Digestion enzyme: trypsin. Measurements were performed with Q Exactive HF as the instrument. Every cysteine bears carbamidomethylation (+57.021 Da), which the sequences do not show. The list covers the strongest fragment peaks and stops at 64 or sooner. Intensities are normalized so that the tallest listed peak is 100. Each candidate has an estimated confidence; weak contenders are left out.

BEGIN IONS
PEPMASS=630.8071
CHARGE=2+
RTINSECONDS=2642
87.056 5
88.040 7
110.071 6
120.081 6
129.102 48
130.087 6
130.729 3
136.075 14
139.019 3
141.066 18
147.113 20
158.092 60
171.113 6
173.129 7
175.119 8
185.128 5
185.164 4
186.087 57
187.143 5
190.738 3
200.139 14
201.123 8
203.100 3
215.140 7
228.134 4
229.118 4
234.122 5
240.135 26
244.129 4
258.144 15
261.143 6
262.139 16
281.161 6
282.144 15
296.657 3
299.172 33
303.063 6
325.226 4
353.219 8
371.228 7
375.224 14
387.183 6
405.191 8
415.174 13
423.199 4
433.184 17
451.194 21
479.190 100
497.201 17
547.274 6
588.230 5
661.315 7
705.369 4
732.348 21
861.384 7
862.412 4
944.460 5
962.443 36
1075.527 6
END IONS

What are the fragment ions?
  147.11 y1
  262.14 y2
  375.22 y3
  547.27 y5
  661.32 y6
  732.35 y7
  962.44 y9
  1075.53 y10
  186.09 b2
  299.17 b3
  129.10 y1-H2O
  130.09 y1-NH3
  244.13 y2-H2O
  281.16 b3-H2O
  282.14 b3-NH3
  87.06 a1
  158.09 a2
  185.13 int(AL)
  187.14 int(LT-CO)
  201.12 int(DI-CO)
  215.14 int(LT)
  229.12 int(DI)
  88.04 Imm-D

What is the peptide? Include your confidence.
{"NALTEANGDIDK": 0.99}

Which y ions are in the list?
y1, y2, y3, y5, y6, y7, y9 and y10.

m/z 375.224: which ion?
Ion y3 is the peak at m/z 375.224: the last 3 residues (IDK), charge 1+.

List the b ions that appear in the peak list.
b2 and b3.

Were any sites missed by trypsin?
None were missed.